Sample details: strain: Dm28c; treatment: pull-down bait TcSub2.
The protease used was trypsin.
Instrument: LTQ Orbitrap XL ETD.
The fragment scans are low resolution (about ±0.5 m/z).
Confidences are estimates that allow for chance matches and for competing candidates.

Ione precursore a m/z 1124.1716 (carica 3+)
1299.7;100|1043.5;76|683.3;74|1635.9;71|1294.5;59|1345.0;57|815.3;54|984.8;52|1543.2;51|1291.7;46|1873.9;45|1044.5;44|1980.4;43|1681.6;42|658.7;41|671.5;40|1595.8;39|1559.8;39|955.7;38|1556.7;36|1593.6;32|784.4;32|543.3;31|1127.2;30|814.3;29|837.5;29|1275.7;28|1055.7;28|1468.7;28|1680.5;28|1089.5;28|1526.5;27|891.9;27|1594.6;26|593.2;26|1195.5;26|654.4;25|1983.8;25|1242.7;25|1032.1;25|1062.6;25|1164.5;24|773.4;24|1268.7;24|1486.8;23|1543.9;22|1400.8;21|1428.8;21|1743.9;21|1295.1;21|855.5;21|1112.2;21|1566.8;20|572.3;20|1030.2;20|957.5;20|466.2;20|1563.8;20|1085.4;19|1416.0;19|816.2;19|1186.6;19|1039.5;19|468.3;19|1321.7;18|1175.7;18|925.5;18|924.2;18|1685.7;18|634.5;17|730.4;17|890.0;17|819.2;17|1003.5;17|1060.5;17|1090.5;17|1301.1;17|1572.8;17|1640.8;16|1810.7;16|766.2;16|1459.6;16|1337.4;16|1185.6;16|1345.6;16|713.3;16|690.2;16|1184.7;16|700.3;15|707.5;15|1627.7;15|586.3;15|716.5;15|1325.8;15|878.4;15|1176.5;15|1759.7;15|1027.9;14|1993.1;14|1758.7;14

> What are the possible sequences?
* AAITADQIAEEADFFSFGTNDLTQMGC[Carbamidomethyl]GFSR [very high, 99%]

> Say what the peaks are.
466.2 = y4; 543.3 = b6; 654.4 = b7-17; 671.5 = b7; 683.3 = y6; 784.4 = b8; 814.3 = y7; 855.5 = b9; 925.5 = y8-17; 984.8 = b19-18^2 or b10; 1043.5 = y9; 1044.5 = y9 iso1; 1164.5 = b22^2; 1184.7 = b12; 1294.5 = y23^2; 1299.7 = b13; 1345.0 = b25^2; 1428.8 = b14-18; 1468.7 = y13-18; 1486.8 = y13; 1543.9 = y14; 1593.6 = b15; 1594.6 = b15 iso1

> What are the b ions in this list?
b6, b7, b8, b9, b12, b13, b15, b22 and b25.

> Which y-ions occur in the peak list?
y4, y6, y7, y9, y13, y14 and y23.

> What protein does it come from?
Pyruvate, phosphate dikinase (C3747_44g137, A0A2V2WXN9), residues 774 to 804 (other genes whose proteins hold it: 3).

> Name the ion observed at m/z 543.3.
The ion b6 accounts for m/z 543.3: the first 6 residues (AAITAD), charge 1+.